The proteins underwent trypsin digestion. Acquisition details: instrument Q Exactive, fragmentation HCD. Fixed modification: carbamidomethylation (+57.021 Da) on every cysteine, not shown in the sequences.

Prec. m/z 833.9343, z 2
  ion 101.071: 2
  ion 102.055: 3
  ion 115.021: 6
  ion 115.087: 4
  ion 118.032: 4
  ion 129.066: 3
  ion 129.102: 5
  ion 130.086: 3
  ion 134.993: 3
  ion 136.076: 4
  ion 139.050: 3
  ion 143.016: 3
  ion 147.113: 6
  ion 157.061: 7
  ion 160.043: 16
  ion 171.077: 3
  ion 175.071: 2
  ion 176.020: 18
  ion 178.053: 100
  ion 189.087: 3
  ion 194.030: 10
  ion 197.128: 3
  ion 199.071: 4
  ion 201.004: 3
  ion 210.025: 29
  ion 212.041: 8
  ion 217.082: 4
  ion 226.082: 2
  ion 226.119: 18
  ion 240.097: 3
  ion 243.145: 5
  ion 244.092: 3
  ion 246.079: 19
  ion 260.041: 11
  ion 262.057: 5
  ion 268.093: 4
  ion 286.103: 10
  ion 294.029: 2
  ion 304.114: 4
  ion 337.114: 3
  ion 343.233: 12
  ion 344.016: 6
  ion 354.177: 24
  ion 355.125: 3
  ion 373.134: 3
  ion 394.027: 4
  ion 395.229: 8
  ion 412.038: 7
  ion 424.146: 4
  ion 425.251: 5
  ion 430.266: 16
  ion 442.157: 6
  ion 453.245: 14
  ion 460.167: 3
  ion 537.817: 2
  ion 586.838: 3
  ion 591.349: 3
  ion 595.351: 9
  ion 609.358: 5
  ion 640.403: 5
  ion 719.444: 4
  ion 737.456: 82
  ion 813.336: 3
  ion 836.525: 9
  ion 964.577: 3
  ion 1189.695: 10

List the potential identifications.
ESSSSPQQVPPISPVK, 0.99

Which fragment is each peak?
y1+ at 147.113; y3+ at 343.233; y4+ at 430.266; y6+ at 640.403; y7+ at 737.456; y8+ at 836.525; y9+ at 964.577; y11+ at 1189.695; y11++ at 595.351; b2+ at 217.082; b3+ at 304.114; y1-H2O+ at 129.102; y1-NH3+ at 130.086; y7-H2O+ at 719.444; y10-H2O++ at 537.817; y11-NH3++ at 586.838; b2-H2O+ at 199.071; b3-H2O+ at 286.103; b4-H2O+ at 373.134; b5-H2O+ at 460.167; b8-H2O+ at 813.336; a1+ at 102.055; a2+ at 189.087; internal-PQQ at 354.177; internal-PPIS at 395.229; internal-PQQV at 453.245; internal-PPISPV at 591.349; immonium Q at 101.071

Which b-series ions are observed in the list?
b2 and b3.

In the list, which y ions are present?
y1, y3, y4, y6, y7, y8, y9 and y11.

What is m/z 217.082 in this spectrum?
m/z 217.082, ion b2+, the first 2 residues (ES), charge 1+.

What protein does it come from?
VWFD domain-containing protein (A0A1I8IQU4), residues 1563 to 1578; it is shared, with other genes numbering 2.